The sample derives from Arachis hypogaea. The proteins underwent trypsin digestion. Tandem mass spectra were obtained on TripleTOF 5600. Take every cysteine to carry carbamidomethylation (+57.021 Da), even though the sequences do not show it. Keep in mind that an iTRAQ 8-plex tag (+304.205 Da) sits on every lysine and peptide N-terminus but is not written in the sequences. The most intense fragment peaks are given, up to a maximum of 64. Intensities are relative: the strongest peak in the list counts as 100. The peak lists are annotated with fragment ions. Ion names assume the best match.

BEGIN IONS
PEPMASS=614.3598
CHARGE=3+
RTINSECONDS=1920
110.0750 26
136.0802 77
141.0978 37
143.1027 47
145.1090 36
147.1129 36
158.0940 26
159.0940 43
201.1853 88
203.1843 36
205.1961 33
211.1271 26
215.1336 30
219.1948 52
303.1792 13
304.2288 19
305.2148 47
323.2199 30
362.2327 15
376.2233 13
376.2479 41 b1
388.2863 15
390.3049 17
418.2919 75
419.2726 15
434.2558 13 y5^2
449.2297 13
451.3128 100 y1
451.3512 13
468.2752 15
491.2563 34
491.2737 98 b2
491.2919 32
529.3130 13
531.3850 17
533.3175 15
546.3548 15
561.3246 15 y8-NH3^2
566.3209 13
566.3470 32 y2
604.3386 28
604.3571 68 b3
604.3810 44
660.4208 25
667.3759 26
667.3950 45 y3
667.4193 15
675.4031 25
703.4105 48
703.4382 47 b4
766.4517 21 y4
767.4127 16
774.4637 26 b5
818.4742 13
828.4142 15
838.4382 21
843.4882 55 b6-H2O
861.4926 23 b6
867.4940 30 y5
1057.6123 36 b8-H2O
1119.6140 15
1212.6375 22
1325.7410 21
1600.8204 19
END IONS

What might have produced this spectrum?
1. ADLVASLTVTDK - 0.99

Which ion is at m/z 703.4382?
The ion at m/z 703.4382 is b4, corresponding to the first 4 residues (ADLV), charge 1+.